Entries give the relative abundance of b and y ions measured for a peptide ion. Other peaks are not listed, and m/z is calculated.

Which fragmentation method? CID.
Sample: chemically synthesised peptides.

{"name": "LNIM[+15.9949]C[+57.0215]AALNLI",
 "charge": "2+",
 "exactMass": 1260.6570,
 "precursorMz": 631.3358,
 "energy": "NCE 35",
 "peakList": [[228.1343, 10, "b2"], [245.1860, 18, "y2"], [341.2183, 10, "b3"], [359.2289, 22, "y3"], [472.3130, 30, "y4"], [488.2537, 10, "b4"], [543.3501, 52, "y5"], [614.3872, 100, "y6"], [648.2844, 6, "b5"], [719.3215, 17, "b6"], [774.4178, 18, "y7"], [790.3586, 33, "b7"], [903.4427, 29, "b8"], [921.4532, 17, "y8"], [1017.4856, 49, "b9"], [1034.5374, 53, "y9"], [1130.5697, 15, "b10"], [1148.5802, 5, "y10"]]}

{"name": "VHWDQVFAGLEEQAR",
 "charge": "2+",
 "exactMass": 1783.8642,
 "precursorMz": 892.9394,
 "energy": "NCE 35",
 "peakList": [[374.2146, 6, "y3"], [423.2139, 19, "b3"], [456.7218, 1, "b7(2+)"], [503.2572, 17, "y4"], [520.7510, 1, "b9(2+)"], [538.2408, 15, "b4"], [560.2933, 1, "y10(2+)"], [577.2931, 1, "b10(2+)"], [624.3226, 1, "y11(2+)"], [632.2998, 27, "y5"], [666.2994, 20, "b5"], [706.3357, 1, "b12(2+)"], [745.3839, 13, "y6"], [765.3679, 67, "b6"], [770.3650, 6, "b13(2+)"], [774.8757, 10, "y13(2+)"], [802.4053, 80, "y7"], [843.4052, 45, "y14(2+)"], [873.4424, 52, "y8"], [912.4363, 23, "b7"], [983.4734, 52, "b8"], [1020.5109, 100, "y9"], [1040.4949, 10, "b9"], [1119.5793, 36, "y10"], [1153.5789, 18, "b10"], [1247.6378, 30, "y11"], [1282.6215, 13, "b11"], [1362.6648, 39, "y12"], [1411.6641, 5, "b12"], [1539.7227, 3, "b13"], [1548.7441, 83, "y13"], [1610.7598, 5, "b14"], [1685.8031, 1, "y14"]]}

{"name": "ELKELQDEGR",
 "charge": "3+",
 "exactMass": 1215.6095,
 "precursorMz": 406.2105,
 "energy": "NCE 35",
 "peakList": [[175.1190, 1, "y1"], [181.0951, 1, "y3(2+)"], [186.1181, 1, "b3(2+)"], [232.1404, 12, "y2"], [238.6086, 12, "y4(2+)"], [243.1339, 1, "b2"], [250.6394, 1, "b4(2+)"], [302.6379, 14, "y5(2+)"], [307.1814, 2, "b5(2+)"], [359.1799, 2, "y6(2+)"], [361.1830, 12, "y3"], [371.2107, 2, "b6(2+)"], [371.2289, 2, "b3"], [423.7012, 1, "y7(2+)"], [428.7242, 1, "b7(2+)"], [476.2100, 100, "y4"], [487.7487, 5, "y8(2+)"], [493.2455, 1, "b8(2+)"], [500.2715, 1, "b4"], [544.2908, 1, "y9(2+)"], [604.2686, 3, "y5"], [613.3555, 4, "b5"], [741.4141, 1, "b6"], [846.3952, 1, "y7"], [985.4836, 1, "b8"]]}

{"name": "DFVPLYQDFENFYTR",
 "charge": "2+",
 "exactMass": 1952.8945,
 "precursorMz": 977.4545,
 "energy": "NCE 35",
 "peakList": [[276.1666, 1, "y2"], [362.1711, 14, "b3"], [439.2299, 18, "y3"], [459.2238, 2, "b4"], [546.2433, 1, "y8(2+)"], [572.3079, 7, "b5"], [586.2984, 15, "y4"], [691.8042, 7, "y10(2+)"], [700.3413, 30, "y5"], [735.3712, 29, "b6"], [748.3463, 1, "y11(2+)"], [829.3839, 17, "y6"], [846.4069, 77, "y13(2+)"], [863.4298, 15, "b7"], [919.9410, 2, "y14(2+)"], [1091.4792, 39, "y8"], [1125.5251, 8, "b9"], [1219.5378, 53, "y9"], [1254.5677, 14, "b10"], [1368.6107, 9, "b11"], [1382.6012, 35, "y10"], [1495.6852, 4, "y11"], [1515.6791, 17, "b12"], [1592.7380, 100, "y12"], [1678.7424, 9, "b13"], [1691.8064, 1, "y13"], [1779.7900, 6, "b14"]]}

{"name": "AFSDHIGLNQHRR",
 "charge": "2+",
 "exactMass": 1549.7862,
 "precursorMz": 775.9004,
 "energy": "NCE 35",
 "peakList": [[219.1128, 1, "b2"], [306.1448, 1, "b3"], [331.2201, 1, "y2"], [336.1610, 1, "b6(2+)"], [364.6718, 1, "b7(2+)"], [412.2359, 1, "y6(2+)"], [421.1718, 1, "b4"], [421.2138, 1, "b8(2+)"], [440.7466, 1, "y7(2+)"], [468.2790, 1, "y3"], [497.2887, 2, "y8(2+)"], [542.2645, 1, "b10(2+)"], [558.2307, 8, "b5"], [565.8181, 100, "y9(2+)"], [596.3375, 1, "y4"], [623.3316, 3, "y10(2+)"], [666.8476, 2, "y11(2+)"], [671.3148, 6, "b6"], [688.8445, 2, "b12(2+)"], [710.3805, 2, "y5"], [728.3362, 4, "b7"], [740.3818, 2, "y12(2+)"], [823.4645, 1, "y6"], [841.4203, 2, "b8"], [880.4860, 3, "y7"], [955.4632, 1, "b9"], [993.5701, 1, "y8"], [1083.5217, 2, "b10"], [1130.6290, 1, "y9"], [1220.5807, 1, "b11"], [1245.6559, 1, "y10"], [1332.6880, 1, "y11"], [1376.6818, 6, "b12"]]}

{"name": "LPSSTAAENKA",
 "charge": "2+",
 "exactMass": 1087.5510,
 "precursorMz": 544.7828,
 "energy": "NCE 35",
 "peakList": [[211.1441, 7, "b2"], [218.1499, 4, "y2"], [298.1761, 3, "b3"], [302.1585, 1, "y6(2+)"], [332.1928, 13, "y3"], [352.6823, 1, "y7(2+)"], [385.2082, 3, "b4"], [396.1983, 1, "y8(2+)"], [439.7143, 1, "y9(2+)"], [461.2354, 7, "y4"], [486.2558, 6, "b5"], [488.2407, 100, "y10(2+)"], [500.2589, 11, "b10(2+)"], [532.2725, 13, "y5"], [557.2930, 8, "b6"], [603.3097, 14, "y6"], [628.3301, 9, "b7"], [704.3574, 10, "y7"], [757.3727, 13, "b8"], [791.3893, 9, "y8"], [871.4156, 8, "b9"], [878.4214, 33, "y9"], [975.4742, 9, "y10"], [999.5106, 1, "b10"]]}

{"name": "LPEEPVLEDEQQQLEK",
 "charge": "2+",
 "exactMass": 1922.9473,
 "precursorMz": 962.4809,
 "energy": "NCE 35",
 "peakList": [[276.1554, 1, "y2"], [340.1867, 4, "b3"], [389.2395, 4, "y3"], [469.2293, 18, "b4"], [509.2460, 1, "y8(2+)"], [517.2980, 4, "y4"], [566.2820, 1, "b5"], [630.3093, 2, "y10(2+)"], [645.3566, 5, "y5"], [665.3505, 16, "b6"], [728.3699, 15, "y12(2+)"], [773.4152, 7, "y6"], [778.4345, 11, "b7"], [792.8912, 4, "y13(2+)"], [857.4125, 2, "y14(2+)"], [902.4578, 21, "y7"], [905.9389, 45, "y15(2+)"], [907.4771, 15, "b8"], [1017.4847, 32, "y8"], [1022.5041, 14, "b9"], [1146.5273, 41, "y9"], [1151.5466, 5, "b10"], [1259.6113, 41, "y10"], [1279.6052, 5, "b11"], [1358.6798, 6, "y11"], [1407.6638, 4, "b12"], [1455.7325, 100, "y12"], [1535.7224, 5, "b13"], [1584.7751, 11, "y13"], [1648.8065, 4, "b14"], [1713.8177, 7, "y14"], [1777.8490, 4, "b15"], [1810.8705, 1, "y15"]]}

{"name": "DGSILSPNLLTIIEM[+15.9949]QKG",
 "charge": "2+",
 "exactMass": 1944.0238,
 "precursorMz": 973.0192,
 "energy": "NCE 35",
 "peakList": [[332.1928, 2, "y3"], [373.1718, 6, "b4"], [479.2282, 12, "y4"], [486.2558, 14, "b5"], [573.2878, 14, "b6"], [581.3311, 2, "y10(2+)"], [608.2708, 36, "y5"], [638.3525, 4, "y11(2+)"], [670.3406, 3, "b7"], [686.8788, 5, "y12(2+)"], [721.3549, 54, "y6"], [730.3949, 10, "y13(2+)"], [784.3835, 6, "b8"], [786.9369, 8, "y14(2+)"], [834.4390, 25, "y7"], [843.4789, 15, "y15(2+)"], [897.4677, 12, "b9"], [915.5057, 31, "y17(2+)"], [935.4866, 71, "y8"], [935.5032, 71, "b17(2+)"], [1010.5517, 13, "b10"], [1048.5707, 20, "y9"], [1111.5994, 7, "b11"], [1161.6548, 7, "y10"], [1224.6835, 15, "b12"], [1275.6978, 9, "y11"], [1337.7675, 14, "b13"], [1372.7505, 100, "y12"], [1459.7825, 70, "y13"], [1466.8101, 5, "b14"], [1572.8666, 12, "y14"], [1613.8455, 2, "b15"], [1685.9506, 1, "y15"], [1741.9041, 2, "b16"], [1772.9827, 1, "y16"]]}

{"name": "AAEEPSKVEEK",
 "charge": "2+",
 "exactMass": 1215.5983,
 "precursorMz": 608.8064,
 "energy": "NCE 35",
 "peakList": [[272.1241, 29, "b3"], [276.1554, 17, "y2"], [357.1768, 5, "b7(2+)"], [360.2003, 6, "y6(2+)"], [401.1667, 19, "b4"], [405.1980, 8, "y3"], [408.7267, 11, "y7(2+)"], [471.2324, 7, "b9(2+)"], [473.2480, 4, "y8(2+)"], [498.2195, 4, "b5"], [504.2664, 15, "y4"], [535.7537, 4, "b10(2+)"], [537.7693, 23, "y9(2+)"], [573.2878, 32, "y10(2+)"], [585.2515, 19, "b6"], [632.3614, 10, "y5"], [713.3464, 3, "b7"], [719.3934, 15, "y6"], [812.4149, 4, "b8"], [816.4462, 100, "y7"], [941.4575, 41, "b9"], [945.4888, 13, "y8"], [1070.5000, 14, "b10"], [1074.5314, 12, "y9"]]}

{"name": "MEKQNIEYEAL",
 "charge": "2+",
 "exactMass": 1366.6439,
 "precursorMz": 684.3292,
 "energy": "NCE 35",
 "peakList": [[203.1390, 4, "y2"], [261.0904, 5, "b2"], [316.1471, 1, "b5(2+)"], [332.1816, 6, "y3"], [389.1853, 3, "b3"], [437.2104, 1, "b7(2+)"], [495.2449, 18, "y4"], [517.2439, 8, "b4"], [518.7421, 5, "b8(2+)"], [554.2877, 4, "y9(2+)"], [583.2634, 34, "b9(2+)"], [618.7819, 100, "b10(2+)"], [618.8090, 100, "y10(2+)"], [624.2875, 36, "y5"], [631.2868, 9, "b5"], [737.3716, 5, "y6"], [744.3709, 70, "b6"], [851.4146, 3, "y7"], [873.4135, 39, "b7"], [979.4731, 5, "y8"], [1036.4768, 26, "b8"], [1107.5681, 13, "y9"], [1165.5194, 23, "b9"], [1236.5565, 5, "b10"], [1236.6107, 5, "y10"]]}

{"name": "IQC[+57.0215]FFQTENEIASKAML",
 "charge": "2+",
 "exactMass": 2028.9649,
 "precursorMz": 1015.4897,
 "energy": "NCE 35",
 "peakList": [[334.1795, 1, "y3"], [402.1806, 3, "b3"], [431.7388, 1, "y8(2+)"], [462.2745, 4, "y4"], [549.2490, 18, "b4"], [549.3065, 18, "y5"], [553.2816, 8, "y10(2+)"], [620.3436, 26, "y6"], [696.3174, 21, "b5"], [733.4277, 8, "y7"], [741.3689, 3, "y13(2+)"], [814.9031, 7, "y14(2+)"], [824.3760, 8, "b6"], [848.9036, 8, "b14(2+)"], [862.4703, 20, "y8"], [884.4222, 100, "b15(2+)"], [894.9184, 13, "y15(2+)"], [925.4236, 12, "b7"], [949.9424, 69, "b16(2+)"], [976.5132, 11, "y9"], [1054.4662, 4, "b8"], [1105.5558, 7, "y10"], [1168.5092, 3, "b9"], [1206.6035, 12, "y11"], [1297.5518, 9, "b10"], [1334.6620, 8, "y12"], [1410.6359, 14, "b11"], [1481.6730, 17, "b12"], [1481.7305, 17, "y13"], [1568.7050, 4, "b13"], [1628.7988, 3, "y14"], [1696.7999, 2, "b14"], [1767.8370, 1, "b15"], [1788.8295, 7, "y15"]]}